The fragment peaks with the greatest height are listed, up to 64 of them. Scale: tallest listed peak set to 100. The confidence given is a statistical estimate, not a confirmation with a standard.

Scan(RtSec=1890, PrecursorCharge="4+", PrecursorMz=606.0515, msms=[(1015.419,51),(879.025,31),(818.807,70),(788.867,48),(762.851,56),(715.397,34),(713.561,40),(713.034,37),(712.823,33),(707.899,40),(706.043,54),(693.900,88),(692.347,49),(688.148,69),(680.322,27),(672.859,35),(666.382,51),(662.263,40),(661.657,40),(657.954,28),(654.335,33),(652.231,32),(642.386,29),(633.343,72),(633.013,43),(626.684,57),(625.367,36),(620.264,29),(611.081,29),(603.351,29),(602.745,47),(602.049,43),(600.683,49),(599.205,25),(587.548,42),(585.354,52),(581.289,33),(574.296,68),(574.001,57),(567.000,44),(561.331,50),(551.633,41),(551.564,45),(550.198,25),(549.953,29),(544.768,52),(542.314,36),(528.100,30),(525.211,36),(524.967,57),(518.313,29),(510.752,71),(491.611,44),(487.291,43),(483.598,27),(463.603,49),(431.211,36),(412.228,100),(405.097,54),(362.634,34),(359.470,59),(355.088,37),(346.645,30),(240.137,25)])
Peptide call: FWPTSLINLRVSWETDDIND 0.60
Interpreted peaks: 788.867 -> y13++, 431.211 -> b3+, 707.899 -> b12++

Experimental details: Biological source: Mus musculus. Conditions of this sample: material: liver; extract: endogenous peptide extract. The peptides were analyzed without enzymatic digestion. The data come from timsTOF HT.